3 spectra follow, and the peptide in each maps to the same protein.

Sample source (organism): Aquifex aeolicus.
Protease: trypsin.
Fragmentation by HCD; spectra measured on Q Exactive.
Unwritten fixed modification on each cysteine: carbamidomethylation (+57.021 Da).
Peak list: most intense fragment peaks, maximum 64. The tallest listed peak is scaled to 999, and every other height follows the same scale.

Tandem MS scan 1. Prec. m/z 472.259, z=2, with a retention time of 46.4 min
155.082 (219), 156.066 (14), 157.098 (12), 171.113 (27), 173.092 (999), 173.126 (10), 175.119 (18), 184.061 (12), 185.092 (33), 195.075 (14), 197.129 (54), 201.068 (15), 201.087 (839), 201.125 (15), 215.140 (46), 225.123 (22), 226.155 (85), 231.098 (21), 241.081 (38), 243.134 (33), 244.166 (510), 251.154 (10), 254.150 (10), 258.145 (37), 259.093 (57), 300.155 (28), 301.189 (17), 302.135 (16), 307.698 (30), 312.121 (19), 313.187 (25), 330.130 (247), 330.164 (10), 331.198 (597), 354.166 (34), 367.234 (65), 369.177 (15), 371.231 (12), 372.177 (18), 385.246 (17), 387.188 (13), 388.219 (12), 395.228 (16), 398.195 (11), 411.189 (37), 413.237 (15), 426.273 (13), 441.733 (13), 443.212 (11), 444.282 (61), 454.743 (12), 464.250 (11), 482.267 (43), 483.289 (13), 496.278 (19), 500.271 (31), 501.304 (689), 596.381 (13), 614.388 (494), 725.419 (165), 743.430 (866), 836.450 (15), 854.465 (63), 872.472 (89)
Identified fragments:
* 244.166 = y2 +PK
* 331.198 = y3 +S
* 444.282 = y4 +I
* 501.304 = y5 +G
* 251.154 = y5(2+)
* 614.388 = y6 +L
* 307.698 = y6(2+)
* 743.430 = y7 +E
* 872.472 = y8 +E
* 201.087 = b2 +AE
* 330.130 = b3 +E
* 443.212 = b4 +L
* 226.155 = y2-H2O
* 313.187 = y3-H2O
* 426.273 = y4-H2O
* 483.289 = y5-H2O
* 596.381 = y6-H2O
* 725.419 = y7-H2O
* 854.465 = y8-H2O
* 312.121 = b3-H2O
* 173.092 = a2
* 302.135 = a3
* 157.098 = internal-SP-CO
* 171.113 = internal-LG
* 185.092 = internal-SP
* 201.125 = internal-IS
* 215.140 = internal-EL-CO
* 225.123 = internal-EL-H2O
* 231.098 = internal-EE-CO
* 241.081 = internal-EE-H2O
* 243.134 = internal-EL
* 258.145 = internal-GIS
* 259.093 = internal-EE
* 300.155 = internal-ELG
* 354.166 = internal-EEL-H2O
* 371.231 = internal-LGIS
* 372.177 = internal-EEL
* 413.237 = internal-ELGI
Interpretation: AEELGISPK (99%)

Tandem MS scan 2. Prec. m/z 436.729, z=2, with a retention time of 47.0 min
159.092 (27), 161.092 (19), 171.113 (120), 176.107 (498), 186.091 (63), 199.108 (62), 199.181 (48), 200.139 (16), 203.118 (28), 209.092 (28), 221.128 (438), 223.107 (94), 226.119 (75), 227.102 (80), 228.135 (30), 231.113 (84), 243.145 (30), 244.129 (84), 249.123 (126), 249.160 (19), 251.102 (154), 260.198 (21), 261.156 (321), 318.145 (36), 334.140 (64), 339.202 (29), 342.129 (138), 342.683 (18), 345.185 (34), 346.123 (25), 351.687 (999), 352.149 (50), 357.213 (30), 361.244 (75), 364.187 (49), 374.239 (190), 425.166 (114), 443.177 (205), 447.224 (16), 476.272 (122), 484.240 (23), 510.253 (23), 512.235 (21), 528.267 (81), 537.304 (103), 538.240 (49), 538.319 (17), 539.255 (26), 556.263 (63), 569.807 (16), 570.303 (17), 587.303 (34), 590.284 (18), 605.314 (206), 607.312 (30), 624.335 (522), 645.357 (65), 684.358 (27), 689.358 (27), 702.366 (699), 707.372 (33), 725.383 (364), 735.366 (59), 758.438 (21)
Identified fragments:
* 261.156 = y2 +NK
* 374.239 = y3 +L
* 537.304 = y4 +Y
* 624.335 = y5 +S
* 725.383 = y6 +T
* 249.123 = b2 +FT
* 243.145 = y2-H2O
* 244.129 = y2-NH3
* 357.213 = y3-NH3
* 607.312 = y5-NH3
* 707.372 = y6-H2O
* 231.113 = b2-H2O
* 318.145 = b3-H2O
* 221.128 = a2
* 334.140 = internal-TSY-H2O
* 352.149 = internal-TSY
* 364.187 = internal-SYL
Interpretation: FTSYLNK (99%)
Likely also present: GLPEDTIK, 2+, precursor 436.74. Ions: b2 171.113, y2 260.198, y3 361.244, y4 476.272, b5 512.235, y5 605.314, y6 702.366

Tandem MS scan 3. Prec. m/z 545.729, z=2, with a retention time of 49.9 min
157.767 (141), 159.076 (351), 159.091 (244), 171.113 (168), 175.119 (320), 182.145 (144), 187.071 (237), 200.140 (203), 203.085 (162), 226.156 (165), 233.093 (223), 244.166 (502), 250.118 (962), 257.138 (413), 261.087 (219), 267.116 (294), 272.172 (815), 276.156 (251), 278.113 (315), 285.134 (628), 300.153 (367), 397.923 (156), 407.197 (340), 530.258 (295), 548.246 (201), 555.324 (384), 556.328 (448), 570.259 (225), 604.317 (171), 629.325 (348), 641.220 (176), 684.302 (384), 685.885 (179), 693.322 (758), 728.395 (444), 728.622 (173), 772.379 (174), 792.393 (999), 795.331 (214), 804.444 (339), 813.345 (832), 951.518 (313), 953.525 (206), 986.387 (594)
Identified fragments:
* 276.156 = y2 +EK
* 407.197 = y3 +M
* 570.259 = y4 +Y
* 684.302 = y5 +N
* 813.345 = y6 +E
* 278.113 = b2 +NY
* 795.331 = y6-H2O
* 261.087 = b2-NH3
* 250.118 = a2
Interpretation: NYENYMEK (99%)

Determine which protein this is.
Methionine--tRNA ligase (metG, O67298).

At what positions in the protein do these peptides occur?
AEELGISPK (62-70), NYENYMEK (388-395), FTSYLNK (408-414).

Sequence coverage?
Residue count: 24 covered of 497 total (5%).